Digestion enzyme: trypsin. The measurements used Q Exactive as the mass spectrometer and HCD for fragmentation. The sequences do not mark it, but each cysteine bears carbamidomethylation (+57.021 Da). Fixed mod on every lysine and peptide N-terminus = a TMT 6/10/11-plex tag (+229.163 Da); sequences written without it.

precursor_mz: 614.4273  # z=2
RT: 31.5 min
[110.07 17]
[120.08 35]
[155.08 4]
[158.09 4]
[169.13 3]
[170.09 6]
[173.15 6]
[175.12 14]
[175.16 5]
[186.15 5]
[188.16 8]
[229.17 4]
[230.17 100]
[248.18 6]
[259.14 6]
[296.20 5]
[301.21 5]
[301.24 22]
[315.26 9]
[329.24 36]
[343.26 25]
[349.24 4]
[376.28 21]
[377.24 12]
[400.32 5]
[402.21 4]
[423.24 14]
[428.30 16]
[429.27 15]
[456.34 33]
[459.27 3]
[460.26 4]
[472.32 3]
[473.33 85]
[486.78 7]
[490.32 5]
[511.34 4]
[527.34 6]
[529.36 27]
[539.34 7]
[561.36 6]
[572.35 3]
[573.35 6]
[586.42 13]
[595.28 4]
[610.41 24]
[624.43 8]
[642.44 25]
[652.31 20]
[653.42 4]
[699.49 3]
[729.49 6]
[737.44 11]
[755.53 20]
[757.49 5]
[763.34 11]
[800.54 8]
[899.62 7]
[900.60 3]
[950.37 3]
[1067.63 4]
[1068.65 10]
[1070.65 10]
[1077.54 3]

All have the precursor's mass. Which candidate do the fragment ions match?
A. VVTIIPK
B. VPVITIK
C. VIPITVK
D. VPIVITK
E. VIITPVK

Answer: A

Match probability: 0.99
Peak annotations: y1 (376.28), y2 (473.33), y3 (586.42), y5 (800.54), y6 (899.62), b1 (329.24), b3 (529.36), b4 (642.44), b5 (755.53), b3-H2O (511.34), b4-H2O (624.43), a1 (301.24), a2 (400.32), whole tag (230.17)